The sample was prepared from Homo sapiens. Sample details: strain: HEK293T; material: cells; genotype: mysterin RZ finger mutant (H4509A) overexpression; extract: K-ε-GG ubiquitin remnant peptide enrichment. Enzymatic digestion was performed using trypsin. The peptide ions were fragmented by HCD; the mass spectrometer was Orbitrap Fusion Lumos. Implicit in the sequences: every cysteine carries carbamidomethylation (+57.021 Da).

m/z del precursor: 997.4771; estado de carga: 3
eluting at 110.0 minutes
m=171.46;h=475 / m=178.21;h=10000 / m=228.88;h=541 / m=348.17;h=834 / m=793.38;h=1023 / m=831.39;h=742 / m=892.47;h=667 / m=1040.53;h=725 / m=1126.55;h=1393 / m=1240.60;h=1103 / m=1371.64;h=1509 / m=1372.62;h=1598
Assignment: [-17.0265]-QVHPDTGISSK[+114.0429]AMGIMNSFVNDIFER (90%)
PTMs: cyclisation to pyroglutamate on the N-terminus and a diglycine remnant of ubiquitin on K11
Molecular formula: C129H200N36O42S2
Calculated monoisotopic mass: 2989.4062 Da
Precursor mass error: +1.1 ppm
Share of listed intensity explained: 32%
Observed mass: 2989.409 Da
Order not fixed by the main ion series: Q1-H3, P4-I8, S9-I15, S18-V20, N21-R26
Annotated peaks:
348.17 b3
793.38 y6
831.39 b8
1126.55 y9
1240.60 y10
1371.64 y11